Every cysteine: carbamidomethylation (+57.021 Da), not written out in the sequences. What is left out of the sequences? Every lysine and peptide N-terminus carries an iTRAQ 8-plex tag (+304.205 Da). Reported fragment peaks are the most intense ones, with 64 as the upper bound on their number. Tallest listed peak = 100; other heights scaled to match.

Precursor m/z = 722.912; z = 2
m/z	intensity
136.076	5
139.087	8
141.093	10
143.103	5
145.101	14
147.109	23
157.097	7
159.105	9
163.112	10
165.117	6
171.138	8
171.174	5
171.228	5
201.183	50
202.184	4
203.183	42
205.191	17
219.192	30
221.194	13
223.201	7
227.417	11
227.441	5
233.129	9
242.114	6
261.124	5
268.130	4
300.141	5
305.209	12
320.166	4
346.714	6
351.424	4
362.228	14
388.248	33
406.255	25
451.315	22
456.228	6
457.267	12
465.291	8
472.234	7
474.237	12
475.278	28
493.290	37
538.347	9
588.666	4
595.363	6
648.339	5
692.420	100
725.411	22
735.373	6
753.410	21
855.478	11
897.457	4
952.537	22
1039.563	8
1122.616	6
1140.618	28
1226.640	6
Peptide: TSPYPGSK (prob. 0.99)
Molecular formula: C51[13C]14H105N15[15N]2O19; Explained intensity: 43%; Order not shown by the fragments: none
Fragment matches: immonium Y (136.076) | internal PGS (242.114) | tag ion (305.209) | y4++ (346.714) | b1 (406.255) | y1 (451.315) | a2 (465.291) | b2-H2O (475.278) | b2 (493.290) | y2 (538.347) | y3 (595.363) | y4 (692.420) | a4 (725.411) | b4 (753.410) | y5 (855.478) | y6 (952.537) | y7 (1039.563)

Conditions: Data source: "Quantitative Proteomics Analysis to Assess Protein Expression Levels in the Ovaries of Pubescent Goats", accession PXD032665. Organism: Capra hircus. Recorded for this sample: strain: Anhui white goat; material: ovary; itraq mix: prepubertal and pubertal ovaries. The peptides come from proteins digested with trypsin. Instrument: Q Exactive HF.